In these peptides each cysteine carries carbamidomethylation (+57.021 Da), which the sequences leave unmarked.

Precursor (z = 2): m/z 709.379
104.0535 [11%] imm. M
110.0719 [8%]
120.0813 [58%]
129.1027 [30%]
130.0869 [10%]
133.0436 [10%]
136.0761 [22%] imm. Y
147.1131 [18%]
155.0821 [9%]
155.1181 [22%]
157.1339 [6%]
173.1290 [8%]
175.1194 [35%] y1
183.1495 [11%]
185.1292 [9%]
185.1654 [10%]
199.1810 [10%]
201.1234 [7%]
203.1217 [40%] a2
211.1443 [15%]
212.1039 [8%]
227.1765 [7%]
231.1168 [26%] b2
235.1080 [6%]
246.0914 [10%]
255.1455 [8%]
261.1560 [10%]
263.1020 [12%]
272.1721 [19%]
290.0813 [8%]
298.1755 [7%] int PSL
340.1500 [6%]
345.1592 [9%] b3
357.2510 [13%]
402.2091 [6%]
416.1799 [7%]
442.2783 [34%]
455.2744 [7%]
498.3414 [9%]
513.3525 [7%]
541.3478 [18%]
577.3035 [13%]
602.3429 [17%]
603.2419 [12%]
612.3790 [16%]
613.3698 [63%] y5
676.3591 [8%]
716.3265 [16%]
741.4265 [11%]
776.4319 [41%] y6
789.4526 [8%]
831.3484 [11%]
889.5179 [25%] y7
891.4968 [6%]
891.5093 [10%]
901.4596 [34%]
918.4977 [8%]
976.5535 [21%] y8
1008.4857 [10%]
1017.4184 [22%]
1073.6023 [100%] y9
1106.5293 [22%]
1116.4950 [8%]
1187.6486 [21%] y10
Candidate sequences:
- VMNPSLYPLLDR (0.99)
Chemical formula: C64H104N16O18S
Intensity explained: 39%
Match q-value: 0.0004
Source protein: Coatomer subunit gamma (Tb11.01.3740, Q382Z1)
Location: 132-143

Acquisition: Sample source (organism): Trypanosoma brucei. Conditions of this sample: material: cells; time: bloodstream form. Cleavage enzyme: trypsin. Mass spectrometer: Q Exactive. Fragment peaks have been charge-reduced to 1+ wherever their charge could be determined.